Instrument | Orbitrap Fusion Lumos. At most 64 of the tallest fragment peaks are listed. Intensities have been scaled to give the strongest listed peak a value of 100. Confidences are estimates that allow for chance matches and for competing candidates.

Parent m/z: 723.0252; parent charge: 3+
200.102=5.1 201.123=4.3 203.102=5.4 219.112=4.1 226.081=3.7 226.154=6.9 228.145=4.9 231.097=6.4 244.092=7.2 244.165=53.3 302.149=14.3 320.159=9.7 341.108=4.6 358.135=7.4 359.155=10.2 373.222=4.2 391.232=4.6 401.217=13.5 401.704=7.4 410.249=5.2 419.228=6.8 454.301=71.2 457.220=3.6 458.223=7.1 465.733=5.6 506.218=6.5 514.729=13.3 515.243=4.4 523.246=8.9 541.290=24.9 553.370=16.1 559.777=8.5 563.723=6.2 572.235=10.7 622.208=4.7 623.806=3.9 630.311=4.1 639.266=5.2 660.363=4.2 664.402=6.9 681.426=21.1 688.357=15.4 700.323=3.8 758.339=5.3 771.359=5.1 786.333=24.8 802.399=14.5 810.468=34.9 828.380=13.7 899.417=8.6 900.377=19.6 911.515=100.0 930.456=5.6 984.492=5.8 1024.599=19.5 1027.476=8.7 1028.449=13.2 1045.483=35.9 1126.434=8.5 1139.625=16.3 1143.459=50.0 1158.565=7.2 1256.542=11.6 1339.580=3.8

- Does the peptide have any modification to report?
  Yes. Present: phosphorylation on S4.

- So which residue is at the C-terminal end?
  K, lysine.

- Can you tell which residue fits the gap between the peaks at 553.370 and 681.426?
  The peaks are 128.056 apart, matching glutamine (Q) with residue mass 128.059.

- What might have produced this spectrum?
  * ARLS[Phospho]MFNQDITEQVPLPK - high

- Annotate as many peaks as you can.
  244.17 = y2; 454.30 = y4; 553.37 = y5; 681.43 = y6; 810.47 = y7; 911.52 = y8; 1024.60 = y9; 1139.63 = y10; 228.15 = b2; 639.27 = b5; 786.33 = b6; 900.38 = b7; 1143.46 = b9; 572.24 = b9++; 1256.54 = b10; 226.15 = y2-H2O; 664.40 = y6-NH3; 410.25 = b4-H3PO4; 541.29 = b5-H3PO4; 688.36 = b6-H3PO4; 802.40 = b7-H3PO4; 401.70 = b7-H3PO4++; 930.46 = b8-H3PO4; 465.73 = b8-H3PO4++; 1045.48 = b9-H3PO4; 1126.43 = b9-NH3; 523.25 = b9-H3PO4++; 563.72 = b9-NH3++; 1158.57 = b10-H3PO4; 1339.58 = b11-H2O; 630.31 = b11-H3PO4++; 758.34 = a6; 203.10 = int(TE-CO); 231.10 = int(TE); 244.09 = int(QD); 358.14 = int(NQD); 359.16 = int(TEQ); 458.22 = int(QDIT)

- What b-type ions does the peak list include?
  b2, b5, b6, b7, b9 and b10.